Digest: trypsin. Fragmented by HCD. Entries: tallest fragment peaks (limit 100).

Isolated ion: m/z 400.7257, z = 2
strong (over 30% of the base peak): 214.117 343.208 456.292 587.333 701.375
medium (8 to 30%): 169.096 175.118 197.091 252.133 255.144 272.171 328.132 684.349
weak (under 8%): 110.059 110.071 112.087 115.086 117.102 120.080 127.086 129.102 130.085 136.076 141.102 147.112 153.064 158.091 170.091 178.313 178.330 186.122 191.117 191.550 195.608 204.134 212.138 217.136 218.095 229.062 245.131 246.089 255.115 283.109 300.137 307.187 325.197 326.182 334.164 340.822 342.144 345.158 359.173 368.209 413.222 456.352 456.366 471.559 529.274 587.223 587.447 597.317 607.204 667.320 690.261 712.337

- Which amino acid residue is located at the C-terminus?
  Arginine, written R.

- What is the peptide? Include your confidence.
  VNMLAPR, probability 0.99

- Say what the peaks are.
  587.333 (y5), 343.208 (y3), 456.292 (y4), 701.375 (y6), 214.117 (b2), 272.171 (y2), 255.144 (y2-17), 197.091 (b2-17), 175.118 (y1), 328.132 (b3-17), 169.096 (int AP), 684.349 (y6-17), 186.122 (a2), 413.222 (int MLAP), 218.095 (int NM-28), 326.182 (y3-17), 345.158 (b3), 217.136 (int ML-28), 246.089 (int NM), 359.173 (int NML), 325.197 (y3-18), 141.102 (int AP-28), 245.131 (int ML), 529.274 (b5), 112.087 (Imm-R-17), 158.091 (y1-17)